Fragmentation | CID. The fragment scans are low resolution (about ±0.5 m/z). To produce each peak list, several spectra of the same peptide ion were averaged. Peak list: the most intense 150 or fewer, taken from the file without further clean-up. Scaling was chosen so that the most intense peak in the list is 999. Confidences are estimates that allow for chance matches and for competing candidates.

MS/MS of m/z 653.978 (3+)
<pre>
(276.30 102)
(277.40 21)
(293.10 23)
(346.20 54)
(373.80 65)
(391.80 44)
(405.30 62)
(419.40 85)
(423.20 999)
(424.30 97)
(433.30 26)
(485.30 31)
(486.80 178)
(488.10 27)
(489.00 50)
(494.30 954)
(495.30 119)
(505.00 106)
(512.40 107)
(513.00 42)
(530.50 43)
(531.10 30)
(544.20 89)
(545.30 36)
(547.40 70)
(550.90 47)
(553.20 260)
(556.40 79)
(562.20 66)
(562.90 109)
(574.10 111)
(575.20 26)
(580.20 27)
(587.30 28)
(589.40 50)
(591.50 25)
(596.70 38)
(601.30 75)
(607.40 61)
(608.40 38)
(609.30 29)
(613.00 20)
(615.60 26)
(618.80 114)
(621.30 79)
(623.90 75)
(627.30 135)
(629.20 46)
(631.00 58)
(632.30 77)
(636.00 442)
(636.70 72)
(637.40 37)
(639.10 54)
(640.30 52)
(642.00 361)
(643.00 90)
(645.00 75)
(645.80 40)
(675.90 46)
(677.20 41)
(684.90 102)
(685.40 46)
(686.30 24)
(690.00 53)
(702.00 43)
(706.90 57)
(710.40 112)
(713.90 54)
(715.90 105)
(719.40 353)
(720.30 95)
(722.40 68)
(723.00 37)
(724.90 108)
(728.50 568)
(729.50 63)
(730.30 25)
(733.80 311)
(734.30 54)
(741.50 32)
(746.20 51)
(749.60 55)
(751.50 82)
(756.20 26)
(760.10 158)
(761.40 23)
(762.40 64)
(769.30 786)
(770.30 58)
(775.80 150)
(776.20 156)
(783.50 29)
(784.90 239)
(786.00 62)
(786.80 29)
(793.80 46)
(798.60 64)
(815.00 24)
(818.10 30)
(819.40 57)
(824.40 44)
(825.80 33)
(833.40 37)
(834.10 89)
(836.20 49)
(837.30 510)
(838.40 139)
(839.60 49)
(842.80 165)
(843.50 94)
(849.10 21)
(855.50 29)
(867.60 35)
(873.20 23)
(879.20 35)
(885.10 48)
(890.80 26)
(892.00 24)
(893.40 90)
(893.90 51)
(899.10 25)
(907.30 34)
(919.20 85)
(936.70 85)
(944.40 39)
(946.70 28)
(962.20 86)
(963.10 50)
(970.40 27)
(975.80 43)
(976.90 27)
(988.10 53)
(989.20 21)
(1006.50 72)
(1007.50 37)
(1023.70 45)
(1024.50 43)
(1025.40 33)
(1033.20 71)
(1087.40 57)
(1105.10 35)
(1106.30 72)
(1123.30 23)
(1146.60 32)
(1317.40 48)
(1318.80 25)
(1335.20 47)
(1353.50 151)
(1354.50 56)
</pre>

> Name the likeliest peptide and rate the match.
EYVLSDETSVDDIAFTR, probability 99%

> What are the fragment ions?
y2 at 276.30 | b2 at 293.10 | y7^2 at 419.40 | y3 at 423.20 | y3 iso1 at 424.30 | y4 at 494.30 | y4 iso1 at 495.30 | y9^2 at 512.40 | b10-H2O^2 at 553.20 | y10^2 at 562.90 | b5-H2O at 574.10 | b5-H2O iso1 at 575.20 | y5 at 607.40 | y11^2 at 627.30 | y12^2 at 684.90 | y13-H2O^2 at 719.40 | y6 at 722.40 | b13-H2O^2 at 724.90 | y13^2 at 728.50 | b13^2 at 733.80 | b14^2 at 769.30 | y14-H2O^2 at 775.80 | y14^2 at 784.90 | b15-H2O^2 or y15^2 at 834.10 | y7 at 837.30 | y7 iso1 at 838.40 | b15^2 at 842.80 | b16^2 at 893.40 | b12 at 1353.50 | b12 iso1 at 1354.50

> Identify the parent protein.
Ethanolamine ammonia-lyase large subunit (eutB, P0AEJ6), residues 98 to 114.

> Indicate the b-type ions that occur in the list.
b2, b12, b13, b14, b15 and b16.

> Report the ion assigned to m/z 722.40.
m/z: 722.40 | Ion: y6 | Description: the last 6 residues (DIAFTR), charge 1+